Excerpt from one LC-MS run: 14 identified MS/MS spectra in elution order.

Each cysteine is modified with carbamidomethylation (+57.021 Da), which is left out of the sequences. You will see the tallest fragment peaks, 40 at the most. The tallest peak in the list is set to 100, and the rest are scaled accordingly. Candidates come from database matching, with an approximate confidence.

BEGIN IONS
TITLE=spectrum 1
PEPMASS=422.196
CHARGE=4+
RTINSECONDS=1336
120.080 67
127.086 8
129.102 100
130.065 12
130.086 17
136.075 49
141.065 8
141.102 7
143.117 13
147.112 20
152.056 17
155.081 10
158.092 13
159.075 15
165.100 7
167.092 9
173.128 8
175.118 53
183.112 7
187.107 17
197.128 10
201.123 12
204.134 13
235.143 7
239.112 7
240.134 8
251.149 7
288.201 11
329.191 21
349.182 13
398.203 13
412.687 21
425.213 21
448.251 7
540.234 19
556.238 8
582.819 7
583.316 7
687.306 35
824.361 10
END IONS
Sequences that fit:
* IKDAM(ox)DATHFDSYR | 0.90
Modified residues: oxidation on M5; Chemical formula: C72H108N20O25S; Explained intensity: 43%; Cleavages seen: 6 of 13; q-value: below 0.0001; Taxon: Phaeodactylum tricornutum; Neutral mass: 1684.755 Da
Labelled peaks:
120.080 → F immonium
136.075 → Y immonium
158.092 → y1-NH3+
175.118 → y1+
239.112 → int. TH
412.687 → y6++
425.213 → y3+
540.234 → y4+
556.238 → y9++
687.306 → y5+
824.361 → y6+

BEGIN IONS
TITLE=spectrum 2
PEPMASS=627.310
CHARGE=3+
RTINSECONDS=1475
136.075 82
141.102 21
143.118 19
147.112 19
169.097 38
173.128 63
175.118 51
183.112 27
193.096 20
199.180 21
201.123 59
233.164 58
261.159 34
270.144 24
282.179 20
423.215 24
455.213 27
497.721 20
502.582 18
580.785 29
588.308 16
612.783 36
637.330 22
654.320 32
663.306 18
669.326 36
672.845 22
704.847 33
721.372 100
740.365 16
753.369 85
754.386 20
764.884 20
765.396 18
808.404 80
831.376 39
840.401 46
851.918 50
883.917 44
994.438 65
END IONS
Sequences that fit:
* LSSSPAIVTDSESGAM(ox)RR | 0.90
Modified residues: oxidation on M16; Chemical formula: C75H130N24O30S; Explained intensity: 60%; Cleavages seen: 8 of 17; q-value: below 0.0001; Taxon: Phaeodactylum tricornutum; Neutral mass: 1878.908 Da
Labelled peaks:
173.128 → a2+
175.118 → y1+
183.112 → b2-H2O+
201.123 → b2+
270.144 → b3-H2O+
282.179 → int. PAI
423.215 → y8-CH4SO++
455.213 → y8++
580.785 → y11-CH4SO++
612.783 → y11++
637.330 → y12-CH4SO++
669.326 → y12++
672.845 → y13-CH4SO++
704.847 → y13++
721.372 → y14-CH4SO++
753.369 → y14++
808.404 → y16-CH4SO++
840.401 → y16++
851.918 → y17-CH4SO++
883.917 → y17++

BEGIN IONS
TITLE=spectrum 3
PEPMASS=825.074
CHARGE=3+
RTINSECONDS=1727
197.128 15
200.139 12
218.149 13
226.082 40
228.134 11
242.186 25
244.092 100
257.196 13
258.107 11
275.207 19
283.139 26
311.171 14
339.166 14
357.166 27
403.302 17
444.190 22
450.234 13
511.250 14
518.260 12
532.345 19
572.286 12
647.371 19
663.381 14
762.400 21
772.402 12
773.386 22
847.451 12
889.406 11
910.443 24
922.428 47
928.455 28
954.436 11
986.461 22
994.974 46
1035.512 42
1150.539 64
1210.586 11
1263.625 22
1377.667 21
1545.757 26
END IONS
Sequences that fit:
* ENLKPVCSPANLDLCDDEKKK | 0.99
Modified residues: only the fixed ones; Chemical formula: C103H173N29O37S2; Explained intensity: 85%; Cleavages seen: 13 of 20; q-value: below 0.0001; Taxon: Phaeodactylum tricornutum; Neutral mass: 2472.200 Da
Labelled peaks:
197.128 → int. PV
200.139 → int. NL-CO
226.082 → b2-H2O+
228.134 → int. NL
242.186 → int. LK
244.092 → b2+
257.196 → y2-H2O+
275.207 → y2+
283.139 → int. PAN
339.166 → b3-H2O+
403.302 → y3+
444.190 → int. PVCS
511.250 → int. PANLD
518.260 → y8++
532.345 → y4+
647.371 → y5+
663.381 → b6-H2O+
762.400 → y6+
773.386 → y13++
910.443 → b8-H2O+
922.428 → y7+
928.455 → b8+
986.461 → y17-NH3++
994.974 → y17++
1035.512 → y8+
1150.539 → y9+
1210.586 → b11+
1263.625 → y10+
1377.667 → y11+
1545.757 → y13+

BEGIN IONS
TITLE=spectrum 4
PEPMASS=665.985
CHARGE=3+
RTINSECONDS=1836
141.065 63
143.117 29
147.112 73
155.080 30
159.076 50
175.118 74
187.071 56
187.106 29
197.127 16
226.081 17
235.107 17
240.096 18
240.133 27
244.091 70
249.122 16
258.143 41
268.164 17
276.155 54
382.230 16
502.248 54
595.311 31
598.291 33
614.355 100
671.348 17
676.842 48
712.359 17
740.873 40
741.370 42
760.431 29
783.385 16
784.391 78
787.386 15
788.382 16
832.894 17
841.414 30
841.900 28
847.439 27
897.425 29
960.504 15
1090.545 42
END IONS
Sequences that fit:
* ADQNSGAYVFRPSTPEEK | 0.99
Modified residues: none; Chemical formula: C86H130N24O31; Explained intensity: 54%; Cleavages seen: 12 of 17; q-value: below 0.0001; Taxon: Phaeodactylum tricornutum; Neutral mass: 1994.933 Da
Labelled peaks:
147.112 → y1+
159.076 → a2+
187.071 → b2+
235.107 → int. AY
244.091 → int. DQ
258.143 → y2-H2O+
276.155 → y2+
502.248 → y4+
595.311 → y10++
676.842 → y11++
712.359 → y12++
740.873 → y13++
741.370 → y13++ 13C
784.391 → y14++
787.386 → y7+
832.894 → y15-NH3++
841.414 → y15++
1090.545 → y9+

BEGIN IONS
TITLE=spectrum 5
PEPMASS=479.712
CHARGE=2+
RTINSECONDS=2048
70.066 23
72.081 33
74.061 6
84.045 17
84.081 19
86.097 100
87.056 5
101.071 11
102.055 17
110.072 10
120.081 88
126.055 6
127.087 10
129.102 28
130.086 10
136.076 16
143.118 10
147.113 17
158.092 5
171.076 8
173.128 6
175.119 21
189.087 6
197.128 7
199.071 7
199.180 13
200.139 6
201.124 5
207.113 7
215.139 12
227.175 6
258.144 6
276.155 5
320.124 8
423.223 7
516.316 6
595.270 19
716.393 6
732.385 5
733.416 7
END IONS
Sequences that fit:
* ESFGDFEK | 0.99
Modified residues: none; Chemical formula: C43H59N9O16; Explained intensity: 42%; Cleavages seen: 4 of 7; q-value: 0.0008; Taxon: Phaeodactylum tricornutum; Neutral mass: 957.409 Da
Labelled peaks:
84.045 → E-H2O immonium
84.081 → K-NH3 immonium
102.055 → a1+
120.081 → F immonium
129.102 → y1-H2O+
130.086 → y1-NH3+
147.113 → y1+
189.087 → a2+
199.071 → b2-H2O+
258.144 → y2-H2O+
276.155 → y2+
320.124 → int. FGD
423.223 → y3+
595.270 → y5+

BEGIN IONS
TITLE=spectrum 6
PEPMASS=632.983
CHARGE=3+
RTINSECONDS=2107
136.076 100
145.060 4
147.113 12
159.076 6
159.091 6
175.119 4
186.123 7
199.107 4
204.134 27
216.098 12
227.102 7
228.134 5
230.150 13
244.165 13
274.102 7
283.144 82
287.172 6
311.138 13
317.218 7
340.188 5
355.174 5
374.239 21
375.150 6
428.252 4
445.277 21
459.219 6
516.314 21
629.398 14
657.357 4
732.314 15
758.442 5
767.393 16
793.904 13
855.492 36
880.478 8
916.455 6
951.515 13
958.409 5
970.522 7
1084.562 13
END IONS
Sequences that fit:
* FYSGETKNDPELAAGLGK | 0.99
Modified residues: none; Chemical formula: C84H129N21O29; Explained intensity: 80%; Cleavages seen: 13 of 17; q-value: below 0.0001; Taxon: Phaeodactylum tricornutum; Neutral mass: 1895.927 Da
Labelled peaks:
136.076 → Y immonium
145.060 → int. SG
147.113 → y1+
186.123 → y2-H2O+
199.107 → int. PE-CO
204.134 → y2+
227.102 → int. PE
228.134 → int. GLG
230.150 → int. TK
274.102 → int. SGE
283.144 → a2+
311.138 → b2+
317.218 → y3+
340.188 → int. PEL
374.239 → y4+
375.150 → int. SGET
428.252 → y9++
445.277 → y5+
459.219 → int. TKND
516.314 → y6+
629.398 → y7+
657.357 → y13++
758.442 → y8+
793.904 → y16++
855.492 → y9+
970.522 → y10+
1084.562 → y11+
Another precursor seems to contribute: SAGVALGATYVEK, 2+, precursor 633.34. Ions: b2+ 159.076, b3+ 216.098, y7+ 767.393, y8+ 880.478, y9+ 951.515

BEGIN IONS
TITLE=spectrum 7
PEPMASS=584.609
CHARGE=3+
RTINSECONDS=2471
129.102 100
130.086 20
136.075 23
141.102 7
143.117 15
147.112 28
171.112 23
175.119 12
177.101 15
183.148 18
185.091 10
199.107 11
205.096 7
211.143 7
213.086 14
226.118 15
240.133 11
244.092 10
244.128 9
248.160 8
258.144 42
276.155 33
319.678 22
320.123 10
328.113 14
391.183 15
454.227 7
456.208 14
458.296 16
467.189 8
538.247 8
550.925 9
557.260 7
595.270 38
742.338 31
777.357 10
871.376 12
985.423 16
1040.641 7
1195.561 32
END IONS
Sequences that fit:
* TPDDKPINEFGFDEK | 0.99
Modified residues: none; Chemical formula: C78H114N18O28; Explained intensity: 81%; Cleavages seen: 11 of 14; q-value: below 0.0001; Taxon: Phaeodactylum tricornutum; Neutral mass: 1750.805 Da
Labelled peaks:
129.102 → y1-H2O+
130.086 → y1-NH3+
147.112 → y1+
171.112 → a2+
177.101 → int. FG-CO
183.148 → int. PI-CO
185.091 → int. PD-CO
199.107 → b2+
205.096 → int. FG
211.143 → int. PI
213.086 → int. PD
244.092 → int. NE
244.128 → int. DK
258.144 → y2-H2O+
276.155 → y2+
320.123 → int. GFD
328.113 → int. PDD
391.183 → y3+
454.227 → int. PINE
456.208 → int. PDDK
467.189 → int. FGFD
538.247 → y4+
550.925 → y14+++
557.260 → b5+
595.270 → y5+
742.338 → y6+
777.357 → y13++
871.376 → y7+
985.423 → y8+
1195.561 → y10+

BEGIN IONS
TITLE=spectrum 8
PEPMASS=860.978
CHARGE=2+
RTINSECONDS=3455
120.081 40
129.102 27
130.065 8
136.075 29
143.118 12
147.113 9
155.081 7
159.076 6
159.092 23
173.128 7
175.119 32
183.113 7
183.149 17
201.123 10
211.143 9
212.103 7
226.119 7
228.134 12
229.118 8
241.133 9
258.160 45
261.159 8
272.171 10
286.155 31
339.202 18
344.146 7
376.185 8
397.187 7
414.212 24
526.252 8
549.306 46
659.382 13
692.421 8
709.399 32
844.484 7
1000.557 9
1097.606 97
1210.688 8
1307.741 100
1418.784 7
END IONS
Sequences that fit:
* WVQPLPGGNLGNVTIR | 0.90
Modified residues: none; Chemical formula: C78H125N23O21; Explained intensity: 74%; Cleavages seen: 7 of 15; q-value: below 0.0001; Taxon: Phaeodactylum tricornutum; Neutral mass: 1719.941 Da
Labelled peaks:
155.081 → int. PG
159.092 → W immonium
173.128 → int. VT-CO
175.119 → y1+
183.113 → int. VT-H2O
183.149 → int. PL-CO
201.123 → int. VT
211.143 → int. PL
212.103 → int. PGG
226.119 → int. QP
228.134 → int. VQ
258.160 → a2+
286.155 → b2+
339.202 → int. QPL
397.187 → b3-NH3+
414.212 → b3+
549.306 → y11++
659.382 → y6+
709.399 → y14-H2O++
1000.557 → y10+
1097.606 → y11+
1210.688 → y12+
1307.741 → y13+
1418.784 → y14-NH3+

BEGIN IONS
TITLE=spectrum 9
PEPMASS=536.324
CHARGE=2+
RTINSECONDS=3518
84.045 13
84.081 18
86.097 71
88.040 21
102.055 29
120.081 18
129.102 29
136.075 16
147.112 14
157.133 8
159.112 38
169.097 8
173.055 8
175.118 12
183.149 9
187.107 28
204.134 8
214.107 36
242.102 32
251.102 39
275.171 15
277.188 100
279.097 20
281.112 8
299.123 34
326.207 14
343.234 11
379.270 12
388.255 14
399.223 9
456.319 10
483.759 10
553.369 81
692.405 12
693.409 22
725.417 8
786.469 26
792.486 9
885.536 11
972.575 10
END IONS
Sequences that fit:
* VSVGDLLLAGK | 0.99
Modified residues: none; Chemical formula: C48H86N12O15; Explained intensity: 36%; Cleavages seen: 7 of 10; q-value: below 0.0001; Taxon: Phaeodactylum tricornutum; Neutral mass: 1070.633 Da
Labelled peaks:
84.081 → K-NH3 immonium
86.097 → L/I immonium
88.040 → D immonium
129.102 → y1-H2O+
147.112 → y1+
159.112 → a2+
169.097 → b2-H2O+
187.107 → b2+
204.134 → y2+
275.171 → y3+
388.255 → y4+
399.223 → int. GDLL
786.469 → y8+
885.536 → y9+
972.575 → y10+

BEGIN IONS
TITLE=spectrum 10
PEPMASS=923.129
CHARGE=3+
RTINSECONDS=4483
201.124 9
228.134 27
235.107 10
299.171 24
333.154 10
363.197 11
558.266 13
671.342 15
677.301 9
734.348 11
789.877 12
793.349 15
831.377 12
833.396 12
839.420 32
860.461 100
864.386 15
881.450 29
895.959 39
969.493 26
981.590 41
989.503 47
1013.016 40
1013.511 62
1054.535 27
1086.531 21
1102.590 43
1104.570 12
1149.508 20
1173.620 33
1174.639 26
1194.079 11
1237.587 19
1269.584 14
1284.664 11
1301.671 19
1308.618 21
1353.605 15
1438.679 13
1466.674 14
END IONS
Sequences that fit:
* TRGNEICFGNFGLQALEPTWITSR | 0.90
Modified residues: only the fixed ones; Chemical formula: C122H187N35O37S; Explained intensity: 45%; Cleavages seen: 11 of 23; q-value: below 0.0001; Taxon: Phaeodactylum tricornutum; Neutral mass: 2766.365 Da
Labelled peaks:
299.171 → int. GLQ
363.197 → y3+
558.266 → b5+
671.342 → b6+
677.301 → b12++
831.377 → b7+
833.396 → b15++
860.461 → y7+
989.503 → y8+
1102.590 → y9+
1149.508 → b10+
1173.620 → y10+
1194.079 → b21-H2O++
1284.664 → y11-NH3+
1301.671 → y11+
1353.605 → b12+
1438.679 → a13+
1466.674 → b13+

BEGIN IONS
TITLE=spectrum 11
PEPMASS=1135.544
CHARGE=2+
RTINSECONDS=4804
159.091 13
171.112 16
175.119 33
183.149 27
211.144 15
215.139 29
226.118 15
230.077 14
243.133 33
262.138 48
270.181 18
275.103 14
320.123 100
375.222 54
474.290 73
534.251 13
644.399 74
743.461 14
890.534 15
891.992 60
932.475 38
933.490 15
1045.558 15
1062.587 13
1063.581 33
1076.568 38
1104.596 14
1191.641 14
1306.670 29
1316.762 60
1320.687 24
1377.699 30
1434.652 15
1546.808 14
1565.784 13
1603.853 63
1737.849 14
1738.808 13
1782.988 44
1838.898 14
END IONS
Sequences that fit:
* DGFLTGDSTADQGDFVGIVLDK | 0.90
Modified residues: none; Chemical formula: C99H152N24O37; Explained intensity: 37%; Cleavages seen: 9 of 21; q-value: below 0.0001; Taxon: Phaeodactylum tricornutum; Neutral mass: 2269.073 Da
Labelled peaks:
262.138 → y2+
270.181 → int. VGI
320.123 → b3+
375.222 → y3+
474.290 → y4+
534.251 → b5+
644.399 → y6+
743.461 → y7+
890.534 → y8+
1045.558 → y10-NH3+
1062.587 → y10+

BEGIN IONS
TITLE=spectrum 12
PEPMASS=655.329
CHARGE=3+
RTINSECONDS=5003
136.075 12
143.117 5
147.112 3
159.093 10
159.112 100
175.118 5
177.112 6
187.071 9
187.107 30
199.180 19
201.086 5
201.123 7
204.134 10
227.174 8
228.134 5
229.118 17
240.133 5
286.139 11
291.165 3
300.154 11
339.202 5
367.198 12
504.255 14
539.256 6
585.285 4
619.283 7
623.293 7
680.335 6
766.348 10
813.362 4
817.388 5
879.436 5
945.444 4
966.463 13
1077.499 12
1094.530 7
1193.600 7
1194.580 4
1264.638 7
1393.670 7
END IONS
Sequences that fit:
* SVEGVVEAVQSLFDHYGK | 0.99
Modified residues: none; Chemical formula: C88H134N22O29; Explained intensity: 76%; Cleavages seen: 13 of 17; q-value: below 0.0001; Taxon: Phaeodactylum tricornutum; Neutral mass: 1962.965 Da
Labelled peaks:
136.075 → Y immonium
147.112 → y1+
159.112 → a2+
187.071 → int. EG
187.107 → b2+
201.086 → int. EA
201.123 → int. SL
204.134 → y2+
228.134 → int. VQ
229.118 → int. VE
286.139 → int. VEG
300.154 → int. VEA
367.198 → y3+
504.255 → y4+
539.256 → y9-NH3++
619.283 → y5+
766.348 → y6+
879.436 → y7+
966.463 → y8+
1077.499 → y9-NH3+
1094.530 → y9+
1193.600 → y10+
1264.638 → y11+
1393.670 → y12+

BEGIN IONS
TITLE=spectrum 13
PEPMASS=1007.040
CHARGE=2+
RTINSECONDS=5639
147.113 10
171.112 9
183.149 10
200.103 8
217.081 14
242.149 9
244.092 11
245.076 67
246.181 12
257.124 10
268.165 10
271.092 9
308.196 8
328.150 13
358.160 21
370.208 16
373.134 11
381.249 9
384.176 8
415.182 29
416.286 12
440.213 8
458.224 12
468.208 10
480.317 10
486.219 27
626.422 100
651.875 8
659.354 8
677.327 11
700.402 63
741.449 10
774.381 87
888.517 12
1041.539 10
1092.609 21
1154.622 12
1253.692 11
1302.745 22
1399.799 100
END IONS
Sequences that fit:
* DELGAQPPLGFFDPLGLVK | 0.99
Modified residues: none; Chemical formula: C95H145N21O27; Explained intensity: 78%; Cleavages seen: 13 of 18; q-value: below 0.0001; Taxon: Phaeodactylum tricornutum; Neutral mass: 2012.065 Da
Labelled peaks:
147.113 → y1+
171.112 → int. LG
200.103 → int. AQ
217.081 → a2+
242.149 → int. LGA
245.076 → b2+
246.181 → y2+
257.124 → int. GAQ
268.165 → int. PLG
308.196 → int. PPL
358.160 → b3+
370.208 → int. LGAQ
381.249 → int. PLGL
415.182 → b4+
416.286 → y4+
458.224 → a5+
468.208 → b5-H2O+
480.317 → int. PLGLV
486.219 → b5+
626.422 → y6+
651.875 → y12++
659.354 → int. PPLGFF
677.327 → int. PLGFFD
700.402 → y13++
741.449 → y7+
888.517 → y8+
1092.609 → y10+
1302.745 → y12+
1399.799 → y13+

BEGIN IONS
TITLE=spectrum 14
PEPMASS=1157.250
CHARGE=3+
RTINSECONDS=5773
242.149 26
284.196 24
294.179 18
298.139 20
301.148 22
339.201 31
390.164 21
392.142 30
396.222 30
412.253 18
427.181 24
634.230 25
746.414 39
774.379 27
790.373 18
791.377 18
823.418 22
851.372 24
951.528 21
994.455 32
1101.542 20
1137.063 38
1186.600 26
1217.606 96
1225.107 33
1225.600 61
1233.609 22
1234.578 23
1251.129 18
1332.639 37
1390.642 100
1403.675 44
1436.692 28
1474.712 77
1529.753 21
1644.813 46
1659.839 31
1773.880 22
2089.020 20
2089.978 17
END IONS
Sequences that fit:
* LGLQSVEELEVAIDSLEGIAADGGELDKENLSR | 0.90
Modified residues: none; Chemical formula: C147H245N39O57; Explained intensity: 47%; Cleavages seen: 14 of 32; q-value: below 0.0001; Taxon: Phaeodactylum tricornutum; Neutral mass: 3468.728 Da
Labelled peaks:
242.149 → int. LQ
284.196 → b3+
301.148 → y5-NH3++
412.253 → b4+
746.414 → y6+
1101.542 → y21++
1137.063 → y22++
1186.600 → y23++
1217.606 → y11+
1251.129 → y24++
1332.639 → y12+
1403.675 → y13+
1436.692 → y27++
1474.712 → y14+
1529.753 → y29++
1644.813 → y16+
2089.020 → y20+

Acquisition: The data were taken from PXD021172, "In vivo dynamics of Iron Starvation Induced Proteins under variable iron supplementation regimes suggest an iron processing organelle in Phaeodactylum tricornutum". The specimen is from Phaeodactylum tricornutum. Experimental condition: material: cells. enzyme=trypsin. Instrument used: Q Exactive Plus.